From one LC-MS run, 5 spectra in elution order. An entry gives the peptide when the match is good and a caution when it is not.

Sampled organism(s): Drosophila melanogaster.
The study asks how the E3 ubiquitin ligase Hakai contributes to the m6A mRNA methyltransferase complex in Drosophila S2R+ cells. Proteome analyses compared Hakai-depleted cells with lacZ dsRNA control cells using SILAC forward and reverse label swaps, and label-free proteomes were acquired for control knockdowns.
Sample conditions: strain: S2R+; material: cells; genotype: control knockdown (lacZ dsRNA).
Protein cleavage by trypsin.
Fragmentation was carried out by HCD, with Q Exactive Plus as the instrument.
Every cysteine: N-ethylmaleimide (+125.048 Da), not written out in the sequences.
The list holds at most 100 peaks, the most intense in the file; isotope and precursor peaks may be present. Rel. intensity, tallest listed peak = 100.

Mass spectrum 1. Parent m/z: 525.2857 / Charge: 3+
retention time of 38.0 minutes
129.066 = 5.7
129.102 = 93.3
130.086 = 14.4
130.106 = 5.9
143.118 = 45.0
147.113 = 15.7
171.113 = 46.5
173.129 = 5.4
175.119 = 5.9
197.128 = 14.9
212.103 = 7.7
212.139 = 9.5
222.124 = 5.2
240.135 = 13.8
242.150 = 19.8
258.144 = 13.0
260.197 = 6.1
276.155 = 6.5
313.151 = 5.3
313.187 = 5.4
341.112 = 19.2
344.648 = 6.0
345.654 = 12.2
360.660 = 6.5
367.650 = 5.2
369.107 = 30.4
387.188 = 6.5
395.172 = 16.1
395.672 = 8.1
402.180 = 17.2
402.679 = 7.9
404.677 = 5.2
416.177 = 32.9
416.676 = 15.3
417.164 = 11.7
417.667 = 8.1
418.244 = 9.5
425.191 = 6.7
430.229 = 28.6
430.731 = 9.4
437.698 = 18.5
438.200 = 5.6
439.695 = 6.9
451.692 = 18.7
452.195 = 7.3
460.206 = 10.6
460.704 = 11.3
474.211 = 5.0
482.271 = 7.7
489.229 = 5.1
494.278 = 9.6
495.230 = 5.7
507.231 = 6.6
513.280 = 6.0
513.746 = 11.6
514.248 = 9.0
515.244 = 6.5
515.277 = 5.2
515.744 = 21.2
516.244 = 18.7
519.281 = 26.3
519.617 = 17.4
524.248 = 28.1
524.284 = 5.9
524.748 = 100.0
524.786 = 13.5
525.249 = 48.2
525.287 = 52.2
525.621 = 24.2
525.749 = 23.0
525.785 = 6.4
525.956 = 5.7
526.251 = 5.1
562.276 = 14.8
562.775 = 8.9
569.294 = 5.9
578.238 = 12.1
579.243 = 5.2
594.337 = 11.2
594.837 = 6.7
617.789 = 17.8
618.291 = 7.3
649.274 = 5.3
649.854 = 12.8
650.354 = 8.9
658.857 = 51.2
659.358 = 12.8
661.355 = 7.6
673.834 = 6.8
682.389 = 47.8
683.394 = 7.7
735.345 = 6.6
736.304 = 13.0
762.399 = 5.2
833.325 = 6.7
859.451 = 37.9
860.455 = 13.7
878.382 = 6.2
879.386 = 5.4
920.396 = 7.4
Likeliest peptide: (ac)-SKETVKPTVNTAEK, 0.85
Mods: acetylation on the N-terminus; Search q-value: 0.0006
Matched peaks:
mz,ion
147.113,y1+
276.155,y2+
661.355,y6+
762.399,y7+
859.451,y8+
430.229,y8++
494.278,y9++
594.337,y11++
658.857,y12++
482.271,y13+++
258.144,b2+
387.188,b3+
649.854,b12++
129.102,y1-H2O+
130.086,y1-NH3+
240.135,b2-H2O+
569.294,b5-H2O+
519.281,parent-H2O+++
525.287,parent+++
416.177,internal NTAE
130.106,y1-H2O+ iso1
430.731,y8++ iso1
519.617,parent-H2O+++ iso1
525.621,parent+++ iso1
525.956,parent+++ iso2
594.837,y11++ iso1
650.354,b12++ iso1
659.358,y12++ iso1
860.455,y8+ iso1

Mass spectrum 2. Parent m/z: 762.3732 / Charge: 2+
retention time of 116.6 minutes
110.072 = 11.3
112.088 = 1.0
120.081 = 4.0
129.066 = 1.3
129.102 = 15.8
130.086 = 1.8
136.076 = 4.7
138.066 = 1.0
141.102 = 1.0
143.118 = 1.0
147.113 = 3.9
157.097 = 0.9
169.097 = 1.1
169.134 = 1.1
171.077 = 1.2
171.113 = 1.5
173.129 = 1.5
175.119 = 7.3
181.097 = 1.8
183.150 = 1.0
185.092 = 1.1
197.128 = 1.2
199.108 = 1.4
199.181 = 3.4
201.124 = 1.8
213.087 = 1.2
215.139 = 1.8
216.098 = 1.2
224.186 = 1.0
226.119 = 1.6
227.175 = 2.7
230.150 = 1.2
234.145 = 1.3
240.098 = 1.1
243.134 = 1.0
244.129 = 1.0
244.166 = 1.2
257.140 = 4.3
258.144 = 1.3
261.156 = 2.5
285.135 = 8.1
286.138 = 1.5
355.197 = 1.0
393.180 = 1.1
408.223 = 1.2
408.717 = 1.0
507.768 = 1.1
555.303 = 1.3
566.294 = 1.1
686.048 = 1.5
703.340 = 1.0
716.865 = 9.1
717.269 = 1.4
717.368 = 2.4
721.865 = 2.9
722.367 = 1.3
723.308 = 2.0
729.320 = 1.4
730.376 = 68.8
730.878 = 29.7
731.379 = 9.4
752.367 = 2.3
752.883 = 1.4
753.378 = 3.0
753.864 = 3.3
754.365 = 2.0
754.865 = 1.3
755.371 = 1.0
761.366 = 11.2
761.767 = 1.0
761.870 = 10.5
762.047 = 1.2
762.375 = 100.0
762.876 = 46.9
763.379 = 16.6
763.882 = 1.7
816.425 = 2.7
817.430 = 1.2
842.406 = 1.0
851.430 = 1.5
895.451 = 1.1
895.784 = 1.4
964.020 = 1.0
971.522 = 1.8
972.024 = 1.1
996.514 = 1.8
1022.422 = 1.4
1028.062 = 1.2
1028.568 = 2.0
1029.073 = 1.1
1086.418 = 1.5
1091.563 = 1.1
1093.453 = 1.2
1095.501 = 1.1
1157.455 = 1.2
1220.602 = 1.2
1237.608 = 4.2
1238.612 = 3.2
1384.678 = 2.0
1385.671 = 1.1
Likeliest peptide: HFSEEVLNSAFNK with an M+2 precursor, 0.98
Mods: none; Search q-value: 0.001
Matched peaks:
mz,ion
147.113,y1+
261.156,y2+
408.223,y3+
566.294,y5+
1237.608,y11+
1384.678,y12+
285.135,b2+
729.320,b6+
842.406,b7+
129.102,y1-H2O+
130.086,y1-NH3+
244.129,y2-NH3+
257.140,a2+
752.367,parent-H2O++
761.366,parent++
110.072,Imm-H
120.081,Imm-F
258.144,a2+ iso1
286.138,b2+ iso1
761.870,parent++ iso1
762.375,parent++ iso2
762.876,parent++ iso3
1238.612,y11+ iso1
1385.671,y12+ iso1

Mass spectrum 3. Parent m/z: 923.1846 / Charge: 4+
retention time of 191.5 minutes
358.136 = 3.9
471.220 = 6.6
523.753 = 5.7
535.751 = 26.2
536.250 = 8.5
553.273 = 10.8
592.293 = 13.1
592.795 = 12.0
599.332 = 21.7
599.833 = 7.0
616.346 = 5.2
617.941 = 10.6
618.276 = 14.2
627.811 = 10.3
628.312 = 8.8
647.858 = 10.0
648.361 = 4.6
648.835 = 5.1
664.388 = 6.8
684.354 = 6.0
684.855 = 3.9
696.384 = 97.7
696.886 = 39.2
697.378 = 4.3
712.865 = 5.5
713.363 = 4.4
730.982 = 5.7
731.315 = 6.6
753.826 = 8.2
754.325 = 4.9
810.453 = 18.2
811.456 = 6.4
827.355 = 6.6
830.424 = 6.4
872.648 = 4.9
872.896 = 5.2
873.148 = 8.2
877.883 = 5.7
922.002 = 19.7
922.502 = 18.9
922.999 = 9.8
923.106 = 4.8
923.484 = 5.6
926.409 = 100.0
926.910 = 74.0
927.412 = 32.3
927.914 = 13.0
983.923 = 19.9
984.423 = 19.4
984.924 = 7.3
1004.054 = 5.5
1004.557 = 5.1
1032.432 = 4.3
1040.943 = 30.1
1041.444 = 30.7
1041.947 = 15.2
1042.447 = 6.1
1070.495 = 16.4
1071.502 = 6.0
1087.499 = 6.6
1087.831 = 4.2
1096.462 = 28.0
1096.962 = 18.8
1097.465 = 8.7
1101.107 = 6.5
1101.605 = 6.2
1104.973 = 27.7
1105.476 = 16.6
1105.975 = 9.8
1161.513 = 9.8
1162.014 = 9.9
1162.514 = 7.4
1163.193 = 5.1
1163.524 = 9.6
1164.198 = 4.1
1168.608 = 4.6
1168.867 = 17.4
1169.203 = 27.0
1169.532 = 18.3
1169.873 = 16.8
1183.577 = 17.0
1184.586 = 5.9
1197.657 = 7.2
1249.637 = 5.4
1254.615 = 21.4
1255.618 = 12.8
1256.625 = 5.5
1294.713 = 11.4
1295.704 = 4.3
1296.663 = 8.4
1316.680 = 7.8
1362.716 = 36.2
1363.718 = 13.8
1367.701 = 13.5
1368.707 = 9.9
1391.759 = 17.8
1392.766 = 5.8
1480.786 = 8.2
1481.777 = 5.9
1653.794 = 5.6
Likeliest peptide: LAPFVDRYYEILQNDPTFEESDTDGRENAQR with an M+1 precursor, 0.99
Mods: none; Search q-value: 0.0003
Matched peaks:
mz,ion
830.424,y7+
523.753,y9++
753.826,y13++
827.355,y14++
877.883,y15++
926.409,y16++
617.941,y16+++
983.923,y17++
1040.943,y18++
1104.973,y19++
1087.499,y27+++
1168.867,y29+++
1254.615,b10+
627.811,b10++
1367.701,b11+
684.354,b11++
1480.786,b12+
1032.432,y18-NH3++
1096.462,y19-NH3++
358.136,internal QND
471.220,internal LQND
618.276,y16+++ iso1
628.312,b10++ iso1
684.855,b11++ iso1
754.325,y13++ iso1
926.910,y16++ iso1
927.412,y16++ iso2
927.914,y16++ iso3
984.423,y17++ iso1
984.924,y17++ iso2
1041.444,y18++ iso1
1041.947,y18++ iso2
1042.447,y18++ iso3
1087.831,y27+++ iso1
1096.962,y19-NH3++ iso1
1097.465,y19-NH3++ iso2
1105.476,y19++ iso1
1105.975,y19++ iso2
1169.203,y29+++ iso1
1169.532,y29+++ iso2
1169.873,y29+++ iso3
1255.618,b10+ iso1
1256.625,b10+ iso2
1368.707,b11+ iso1
1481.777,b12+ iso1

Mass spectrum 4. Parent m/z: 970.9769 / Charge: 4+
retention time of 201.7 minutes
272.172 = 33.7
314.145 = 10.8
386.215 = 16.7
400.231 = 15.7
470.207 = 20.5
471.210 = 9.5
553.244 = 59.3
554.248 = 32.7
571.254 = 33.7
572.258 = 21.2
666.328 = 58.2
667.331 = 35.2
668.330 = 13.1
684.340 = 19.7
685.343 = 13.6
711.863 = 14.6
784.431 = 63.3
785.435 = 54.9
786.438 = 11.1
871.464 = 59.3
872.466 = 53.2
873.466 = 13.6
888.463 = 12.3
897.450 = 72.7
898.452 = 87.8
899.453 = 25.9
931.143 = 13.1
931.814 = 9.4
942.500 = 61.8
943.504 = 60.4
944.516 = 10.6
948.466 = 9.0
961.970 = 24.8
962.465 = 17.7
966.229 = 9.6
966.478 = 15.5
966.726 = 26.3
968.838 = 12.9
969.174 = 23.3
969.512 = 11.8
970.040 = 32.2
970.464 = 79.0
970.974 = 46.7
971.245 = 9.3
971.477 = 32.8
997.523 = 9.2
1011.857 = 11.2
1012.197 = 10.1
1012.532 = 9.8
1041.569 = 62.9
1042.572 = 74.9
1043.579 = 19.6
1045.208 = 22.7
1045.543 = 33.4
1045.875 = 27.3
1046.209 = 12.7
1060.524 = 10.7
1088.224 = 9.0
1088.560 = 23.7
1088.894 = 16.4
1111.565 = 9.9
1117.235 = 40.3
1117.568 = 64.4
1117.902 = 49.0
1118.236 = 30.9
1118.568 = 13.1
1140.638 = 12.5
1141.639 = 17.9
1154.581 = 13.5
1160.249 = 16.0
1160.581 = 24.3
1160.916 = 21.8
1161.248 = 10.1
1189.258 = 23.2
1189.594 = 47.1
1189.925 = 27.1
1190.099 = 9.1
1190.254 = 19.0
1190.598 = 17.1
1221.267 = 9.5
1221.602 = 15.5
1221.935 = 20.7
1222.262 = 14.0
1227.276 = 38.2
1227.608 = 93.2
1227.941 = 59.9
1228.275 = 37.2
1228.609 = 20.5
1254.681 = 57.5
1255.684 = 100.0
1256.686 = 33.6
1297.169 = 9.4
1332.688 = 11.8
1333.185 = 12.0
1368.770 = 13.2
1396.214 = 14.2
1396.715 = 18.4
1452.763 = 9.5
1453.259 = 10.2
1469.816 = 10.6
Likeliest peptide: AQNSESETQ(deam)LQATISNLREQLDAYKQTEQGIQEK with an M+1 precursor, 0.75 or AQNSESETQLQATISNLREQLDAYKQTEQGIQEK with an M+2 precursor, 0.05
Matched peaks, assuming the first:
mz,ion
1060.524,y9+
711.863,y12++
888.463,y23+++
1396.214,y24++
931.143,y24+++
1452.763,y25++
968.838,y25+++
1011.857,y26+++
1088.560,y28+++
314.145,b3+
966.229,parent-H2O++++
966.478,parent-NH3++++
966.726,parent-NH3++++ iso1
969.174,y25+++ iso1
969.512,y25+++ iso2
1012.197,y26+++ iso1
1012.532,y26+++ iso2
1088.894,y28+++ iso1
1396.715,y24++ iso1
1453.259,y25++ iso1

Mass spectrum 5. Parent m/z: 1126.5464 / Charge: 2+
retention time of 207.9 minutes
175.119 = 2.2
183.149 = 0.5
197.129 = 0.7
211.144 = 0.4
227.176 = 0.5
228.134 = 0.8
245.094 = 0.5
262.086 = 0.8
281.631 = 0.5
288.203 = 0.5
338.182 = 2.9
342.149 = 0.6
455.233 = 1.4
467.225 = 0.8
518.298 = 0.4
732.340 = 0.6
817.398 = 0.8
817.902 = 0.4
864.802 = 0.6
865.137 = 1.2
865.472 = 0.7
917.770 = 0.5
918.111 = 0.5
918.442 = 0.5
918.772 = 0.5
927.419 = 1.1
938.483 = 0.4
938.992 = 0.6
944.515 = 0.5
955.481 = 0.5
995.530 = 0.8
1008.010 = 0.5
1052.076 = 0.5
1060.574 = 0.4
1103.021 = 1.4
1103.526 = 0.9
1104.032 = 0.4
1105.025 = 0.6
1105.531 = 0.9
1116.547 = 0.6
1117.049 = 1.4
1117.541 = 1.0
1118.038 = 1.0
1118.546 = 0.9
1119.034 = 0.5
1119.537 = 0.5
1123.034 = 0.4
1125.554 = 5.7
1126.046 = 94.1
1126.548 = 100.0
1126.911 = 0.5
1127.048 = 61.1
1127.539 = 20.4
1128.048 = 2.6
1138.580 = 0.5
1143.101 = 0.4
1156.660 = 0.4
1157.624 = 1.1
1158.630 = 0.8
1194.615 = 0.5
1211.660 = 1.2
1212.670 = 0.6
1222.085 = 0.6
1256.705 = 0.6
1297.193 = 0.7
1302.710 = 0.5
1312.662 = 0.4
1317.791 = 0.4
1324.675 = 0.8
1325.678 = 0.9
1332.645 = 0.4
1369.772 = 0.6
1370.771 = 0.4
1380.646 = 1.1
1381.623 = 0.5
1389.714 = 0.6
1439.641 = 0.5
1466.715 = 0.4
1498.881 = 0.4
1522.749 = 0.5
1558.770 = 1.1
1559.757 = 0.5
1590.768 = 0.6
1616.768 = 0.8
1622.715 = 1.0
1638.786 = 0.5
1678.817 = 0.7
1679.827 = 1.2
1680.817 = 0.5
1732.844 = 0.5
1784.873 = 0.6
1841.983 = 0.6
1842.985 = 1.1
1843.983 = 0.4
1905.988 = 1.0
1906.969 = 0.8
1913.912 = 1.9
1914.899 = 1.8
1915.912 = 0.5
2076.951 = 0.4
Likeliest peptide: CLLYPRPNIEFSPEEYR with an M+1 precursor, 0.99
Mods: only the fixed ones; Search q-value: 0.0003
Matched peaks:
mz,ion
175.119,y1+
338.182,y2+
467.225,y3+
927.419,y7+
1380.646,y11+
817.398,y13++
955.481,y15++
342.149,b2+
455.233,b3+
1324.675,b10+
1558.770,b12+
1784.873,b14+
1913.912,b15+
1616.768,y13-NH3+
1638.786,b13-NH3+
1117.049,parent-H2O++
1126.046,parent++
817.902,y13++ iso1
1117.541,parent-H2O++ iso1
1118.038,parent-H2O++ iso2
1118.546,parent-H2O++ iso3
1126.548,parent++ iso1
1127.048,parent++ iso2
1325.678,b10+ iso1